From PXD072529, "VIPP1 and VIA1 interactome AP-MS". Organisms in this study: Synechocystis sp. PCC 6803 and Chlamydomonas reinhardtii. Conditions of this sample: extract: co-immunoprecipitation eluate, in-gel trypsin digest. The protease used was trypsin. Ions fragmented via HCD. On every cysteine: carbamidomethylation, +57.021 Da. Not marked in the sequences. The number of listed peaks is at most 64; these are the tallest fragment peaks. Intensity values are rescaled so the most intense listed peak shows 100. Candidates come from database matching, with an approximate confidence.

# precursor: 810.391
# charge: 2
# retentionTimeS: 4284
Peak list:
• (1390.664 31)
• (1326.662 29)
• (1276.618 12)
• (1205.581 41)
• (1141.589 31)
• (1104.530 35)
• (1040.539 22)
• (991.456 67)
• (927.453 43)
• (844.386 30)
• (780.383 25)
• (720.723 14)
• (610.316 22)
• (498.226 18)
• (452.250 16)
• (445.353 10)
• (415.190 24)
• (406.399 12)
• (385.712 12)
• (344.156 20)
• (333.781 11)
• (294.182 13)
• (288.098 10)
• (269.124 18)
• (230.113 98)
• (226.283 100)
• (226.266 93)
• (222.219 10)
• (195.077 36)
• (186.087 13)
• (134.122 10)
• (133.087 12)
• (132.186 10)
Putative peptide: TQNATIFSM[+15.9949]GTSAFK (99%)
PTMs: oxidation on M9
Theoretical neutral mass: 1618.7661 Da
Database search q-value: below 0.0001
Organism: Chlamydomonas reinhardtii
Annotated peaks:
186.087: int. NA
230.113: b2
294.182: y2
344.156: b3
415.190: b4
452.250: y4
498.226: b5-H2O
610.316: y6
780.383: y8-CH4SO
844.386: y8
927.453: y9-CH4SO
991.456: y9
1040.539: y10-CH4SO
1104.530: y10
1141.589: y11-CH4SO
1205.581: y11
1276.618: y12
1326.662: y13-CH4SO
1390.664: y13